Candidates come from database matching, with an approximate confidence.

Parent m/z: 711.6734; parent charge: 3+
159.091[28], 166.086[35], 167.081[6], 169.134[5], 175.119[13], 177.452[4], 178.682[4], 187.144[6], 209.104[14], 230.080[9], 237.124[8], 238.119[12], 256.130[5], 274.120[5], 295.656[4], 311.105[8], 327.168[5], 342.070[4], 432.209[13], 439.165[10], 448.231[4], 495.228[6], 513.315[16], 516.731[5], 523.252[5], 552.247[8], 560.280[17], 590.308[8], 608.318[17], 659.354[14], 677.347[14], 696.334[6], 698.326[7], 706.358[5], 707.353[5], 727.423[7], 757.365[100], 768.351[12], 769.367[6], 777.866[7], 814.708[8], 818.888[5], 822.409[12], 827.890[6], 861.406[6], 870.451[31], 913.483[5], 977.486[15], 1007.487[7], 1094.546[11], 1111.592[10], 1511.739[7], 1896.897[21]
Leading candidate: HAQGTIC(+57.02)YTTSPVHTIEAF
Reliability: confident
Calculated monoisotopic mass: 2131.9997 Da; Mass error: -0.6 ppm; Matched intensity: 24%; Bond coverage: 9 of 18; Termini: one end was not made by the enzyme; Residues the ladder does not order: H1-A2, Q3-T5, Y8-T9, T10-S11, P12-T15, I16-E17
Peak identities:
159.091[28] = ?, 166.086[35] = y1, 167.081[6] = ?, 169.134[5] = ?, 175.119[13] = ?, 177.452[4] = ?, 178.682[4] = ?, 187.144[6] = ?, 209.104[14] = b2, 230.080[9] = ?, 237.124[8] = y2, 238.119[12] = ?, 256.130[5] = ?, 274.120[5] = ?, 295.656[4] = b6-18(2+), 311.105[8] = ?, 327.168[5] = ?, 342.070[4] = ?, 432.209[13] = ?, 439.165[10] = ?, 448.231[4] = ?, 495.228[6] = b5, 513.315[16] = ?, 516.731[5] = b9(2+), 523.252[5] = ?, 552.247[8] = ?, 560.280[17] = ?, 590.308[8] = b6-18, 608.318[17] = b6, 659.354[14] = ?, 677.347[14] = ?, 696.334[6] = ?, 698.326[7] = ?, 706.358[5] = ?, 707.353[5] = ?, 727.423[7] = ?, 757.365[100] = ?, 768.351[12] = b7, 769.367[6] = ?, 777.866[7] = ?, 814.708[8] = ?, 818.888[5] = b15-18(2+), 822.409[12] = ?, 827.890[6] = b15(2+), 861.406[6] = ?, 870.451[31] = ?, 913.483[5] = y8, 977.486[15] = ?, 1007.487[7] = ?, 1094.546[11] = ?, 1111.592[10] = ?, 1511.739[7] = ?, 1896.897[21] = b17

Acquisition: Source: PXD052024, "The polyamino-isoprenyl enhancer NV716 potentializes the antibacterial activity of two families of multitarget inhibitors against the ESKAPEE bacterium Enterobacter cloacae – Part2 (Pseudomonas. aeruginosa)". Species of origin: Pseudomonas aeruginosa BWHPSA046. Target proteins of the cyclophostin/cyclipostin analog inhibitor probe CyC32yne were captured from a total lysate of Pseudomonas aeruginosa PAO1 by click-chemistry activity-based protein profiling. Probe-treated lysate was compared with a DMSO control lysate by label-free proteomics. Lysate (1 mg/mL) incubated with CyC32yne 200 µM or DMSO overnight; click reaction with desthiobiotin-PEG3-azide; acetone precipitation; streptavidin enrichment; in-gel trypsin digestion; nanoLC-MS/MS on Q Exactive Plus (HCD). Conditions of this sample: strain: PAO1; material: total cell lysate; extract: streptavidin enrichment of desthiobiotin-clicked proteins. Proteins were digested with trypsin. The instrument used was Q Exactive Plus. Fragments with a clear isotope pattern were recalculated as singly charged ions.